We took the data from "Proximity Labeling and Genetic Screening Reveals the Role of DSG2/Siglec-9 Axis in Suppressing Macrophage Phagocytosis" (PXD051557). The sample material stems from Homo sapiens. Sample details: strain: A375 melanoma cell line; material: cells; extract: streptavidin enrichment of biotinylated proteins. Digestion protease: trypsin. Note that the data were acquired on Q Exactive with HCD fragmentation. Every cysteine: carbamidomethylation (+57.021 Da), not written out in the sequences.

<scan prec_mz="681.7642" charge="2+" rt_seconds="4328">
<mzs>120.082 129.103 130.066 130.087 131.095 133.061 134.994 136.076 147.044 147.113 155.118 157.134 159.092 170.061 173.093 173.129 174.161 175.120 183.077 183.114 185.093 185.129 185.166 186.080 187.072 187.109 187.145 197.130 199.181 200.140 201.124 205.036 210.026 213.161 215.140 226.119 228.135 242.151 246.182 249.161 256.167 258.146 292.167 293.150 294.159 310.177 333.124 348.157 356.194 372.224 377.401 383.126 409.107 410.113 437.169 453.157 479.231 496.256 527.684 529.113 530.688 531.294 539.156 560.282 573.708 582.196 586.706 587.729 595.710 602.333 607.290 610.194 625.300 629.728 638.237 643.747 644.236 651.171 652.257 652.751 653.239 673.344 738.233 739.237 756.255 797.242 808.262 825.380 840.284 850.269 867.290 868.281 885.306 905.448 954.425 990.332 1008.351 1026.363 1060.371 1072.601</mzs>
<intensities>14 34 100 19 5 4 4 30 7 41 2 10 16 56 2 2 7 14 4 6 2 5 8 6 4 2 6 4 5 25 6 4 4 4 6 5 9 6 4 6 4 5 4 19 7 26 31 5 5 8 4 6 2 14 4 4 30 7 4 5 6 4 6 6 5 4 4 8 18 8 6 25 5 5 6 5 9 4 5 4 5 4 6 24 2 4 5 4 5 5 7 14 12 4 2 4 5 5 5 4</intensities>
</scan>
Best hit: NLQEAEEWYK with an iron(III) ion in place of three protons (+52.911 Da) (unlocalised) [fairly confident, 90%]
Fragment matches:
y1-H2O	129.10
y1-NH3	130.09
Imm-Y	136.08
y1	147.11
Imm-W	159.09
a2	200.14
b2	228.14
y2-H2O	292.17
y2-NH3	293.15
y2	310.18
b3	356.19
y3-NH3	479.23
y3	496.26
y4-H2O	607.29
y4	625.30
b6	738.23
y6	825.38